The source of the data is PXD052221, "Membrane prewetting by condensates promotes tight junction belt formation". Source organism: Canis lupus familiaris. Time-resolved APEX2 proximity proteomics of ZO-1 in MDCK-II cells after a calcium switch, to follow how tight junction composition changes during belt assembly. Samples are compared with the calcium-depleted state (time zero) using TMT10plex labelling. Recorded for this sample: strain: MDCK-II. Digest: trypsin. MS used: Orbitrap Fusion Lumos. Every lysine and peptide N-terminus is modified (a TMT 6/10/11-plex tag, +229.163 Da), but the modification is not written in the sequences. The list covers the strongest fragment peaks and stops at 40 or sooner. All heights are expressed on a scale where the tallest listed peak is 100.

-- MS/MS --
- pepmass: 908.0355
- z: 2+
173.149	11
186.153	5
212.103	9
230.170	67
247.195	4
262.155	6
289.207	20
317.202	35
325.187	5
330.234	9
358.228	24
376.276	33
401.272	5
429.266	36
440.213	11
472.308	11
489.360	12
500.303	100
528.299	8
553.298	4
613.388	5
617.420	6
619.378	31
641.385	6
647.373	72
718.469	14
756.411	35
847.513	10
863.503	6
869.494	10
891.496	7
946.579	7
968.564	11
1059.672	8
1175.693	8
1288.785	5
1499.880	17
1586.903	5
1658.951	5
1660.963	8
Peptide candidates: {"SPNLDLVETQIK": "firm, 99%"}
Modifications: only the fixed ones; Elemental formula: C75[13C]8H141N17[15N]2O25; Calculated mass: 1814.0555 Da; Precursor mass error: +0.5 ppm; Order taken from the database: P2-N3
Labelled peaks: y1 376.276, y2 489.360, y3 617.420, y4 718.469, y5 847.513, y6 946.579, y7 1059.672, b1 317.202, b3 528.299, b4 641.385, b5 756.411, b6 869.494, b7 968.564, a1 289.207, a3 500.303, a4 613.388, int PN 212.103, int PNL 325.187, int PNLD 440.213, int PNLDL 553.298, cleaved tag 230.170